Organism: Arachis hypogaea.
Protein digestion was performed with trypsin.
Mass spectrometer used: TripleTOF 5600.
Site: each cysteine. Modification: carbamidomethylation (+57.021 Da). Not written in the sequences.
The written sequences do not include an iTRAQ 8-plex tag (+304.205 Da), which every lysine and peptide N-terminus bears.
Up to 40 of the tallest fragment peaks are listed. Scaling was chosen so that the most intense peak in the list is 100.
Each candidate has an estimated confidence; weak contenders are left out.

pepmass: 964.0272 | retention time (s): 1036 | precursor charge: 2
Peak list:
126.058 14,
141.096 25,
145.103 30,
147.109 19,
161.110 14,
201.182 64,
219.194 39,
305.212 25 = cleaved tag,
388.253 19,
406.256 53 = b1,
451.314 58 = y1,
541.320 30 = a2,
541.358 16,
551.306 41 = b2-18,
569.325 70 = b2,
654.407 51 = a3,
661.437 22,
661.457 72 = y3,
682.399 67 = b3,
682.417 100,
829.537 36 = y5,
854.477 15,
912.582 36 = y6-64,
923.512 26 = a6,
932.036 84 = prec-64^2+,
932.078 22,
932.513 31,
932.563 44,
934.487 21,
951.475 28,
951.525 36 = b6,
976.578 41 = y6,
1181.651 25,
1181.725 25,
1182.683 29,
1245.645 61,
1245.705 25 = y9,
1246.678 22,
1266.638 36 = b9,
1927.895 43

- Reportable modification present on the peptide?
  Yes, the peptide is modified: oxidation on M7.

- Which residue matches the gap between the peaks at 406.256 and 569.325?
  A gap of 163.069 fits tyrosine (Y), residue mass 163.063.

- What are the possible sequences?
  - TYLPGDM(ox)PAPLK, high

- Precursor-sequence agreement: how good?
  Calc. m/z 964.0446, error -18.0 ppm.

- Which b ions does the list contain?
  b1, b2, b3, b6 and b9.